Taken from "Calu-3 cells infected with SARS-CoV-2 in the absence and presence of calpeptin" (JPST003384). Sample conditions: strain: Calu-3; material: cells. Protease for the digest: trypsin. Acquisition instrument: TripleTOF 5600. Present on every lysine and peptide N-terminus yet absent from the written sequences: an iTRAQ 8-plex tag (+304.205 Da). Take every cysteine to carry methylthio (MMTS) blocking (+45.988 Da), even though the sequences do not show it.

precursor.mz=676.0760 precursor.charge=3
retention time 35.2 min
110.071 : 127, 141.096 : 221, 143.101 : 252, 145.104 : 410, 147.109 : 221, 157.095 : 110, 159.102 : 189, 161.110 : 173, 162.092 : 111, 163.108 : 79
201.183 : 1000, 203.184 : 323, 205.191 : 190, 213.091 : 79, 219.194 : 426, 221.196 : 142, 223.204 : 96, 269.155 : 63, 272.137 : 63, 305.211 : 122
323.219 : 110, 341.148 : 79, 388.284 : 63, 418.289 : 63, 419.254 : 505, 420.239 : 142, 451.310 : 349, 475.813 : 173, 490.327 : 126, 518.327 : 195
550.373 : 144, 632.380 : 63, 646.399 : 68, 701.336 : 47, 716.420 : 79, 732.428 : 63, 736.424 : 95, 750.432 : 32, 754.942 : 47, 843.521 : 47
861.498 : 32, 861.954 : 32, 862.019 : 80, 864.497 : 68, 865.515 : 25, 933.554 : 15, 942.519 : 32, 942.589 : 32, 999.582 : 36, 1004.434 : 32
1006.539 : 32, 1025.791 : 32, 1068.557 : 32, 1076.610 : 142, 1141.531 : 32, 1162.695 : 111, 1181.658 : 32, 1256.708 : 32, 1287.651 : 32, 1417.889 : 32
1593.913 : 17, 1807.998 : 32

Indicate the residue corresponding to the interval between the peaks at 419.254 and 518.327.
Peak-to-peak difference 99.073; matches valine (V), residue mass 99.068.

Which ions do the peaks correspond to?
419.25	b1
451.31	y1
518.33	b2
475.81	b3(2+)
550.37	y2
1076.61	y6
490.33	a2
305.21	whole tag
1162.70	b5
754.94	y7(2+)

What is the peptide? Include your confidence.
NVKPDQWVK (prob. 0.95)